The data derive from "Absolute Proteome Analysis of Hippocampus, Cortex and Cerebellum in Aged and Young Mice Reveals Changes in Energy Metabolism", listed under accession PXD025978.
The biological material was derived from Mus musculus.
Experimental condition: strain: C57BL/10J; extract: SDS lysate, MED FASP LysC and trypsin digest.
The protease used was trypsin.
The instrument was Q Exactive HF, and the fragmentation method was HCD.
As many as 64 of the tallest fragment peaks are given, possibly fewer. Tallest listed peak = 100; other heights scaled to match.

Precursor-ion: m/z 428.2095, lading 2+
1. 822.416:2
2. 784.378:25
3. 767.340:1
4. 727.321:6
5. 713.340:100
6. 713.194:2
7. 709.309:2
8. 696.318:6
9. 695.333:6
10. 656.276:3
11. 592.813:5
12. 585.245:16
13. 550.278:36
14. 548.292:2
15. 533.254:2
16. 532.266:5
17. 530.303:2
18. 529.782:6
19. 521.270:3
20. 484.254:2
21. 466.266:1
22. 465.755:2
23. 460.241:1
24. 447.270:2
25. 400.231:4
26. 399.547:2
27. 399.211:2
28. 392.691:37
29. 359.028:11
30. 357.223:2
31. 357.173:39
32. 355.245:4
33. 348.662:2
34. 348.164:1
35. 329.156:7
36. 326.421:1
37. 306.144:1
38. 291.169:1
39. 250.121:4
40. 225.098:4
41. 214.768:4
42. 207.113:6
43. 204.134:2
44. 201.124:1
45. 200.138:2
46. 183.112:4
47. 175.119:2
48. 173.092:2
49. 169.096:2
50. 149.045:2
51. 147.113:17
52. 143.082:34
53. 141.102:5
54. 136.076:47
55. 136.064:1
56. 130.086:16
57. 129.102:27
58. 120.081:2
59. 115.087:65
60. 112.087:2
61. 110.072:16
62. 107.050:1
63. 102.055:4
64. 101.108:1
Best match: AAYCRSGK (prob. 99%)
Molecular formula: C35H58N12O11S; Share of listed intensity explained: 76%; Cleavages seen: 7 of 7; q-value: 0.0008; Protein match: Pyruvate dehydrogenase E1 component subunit alpha, somatic form, mitochondrial (Pdha1, P35486); Peptide ends: one end was not made by the enzyme; Stretches of unproven order: none
Identified fragments: 713.340 y6+, 115.087 a2+, 136.076 imm Y, 357.173 y6++, 392.691 y7++, 550.278 y5+, 143.082 b2+, 129.102 y1-H2O+, 784.378 y7+, 147.113 y1+, 130.086 y1-NH3+, 696.318 y6-NH3+, 695.333 y6-H2O+, 532.266 y5-H2O+, 533.254 y5-NH3+, 112.087 imm R-NH3, 348.662 y6-NH3++, 447.270 y4+, 709.309 b7+, 204.134 y2+, 101.108 imm K, 306.144 b3+, 348.164 y6-H2O++, 291.169 y3+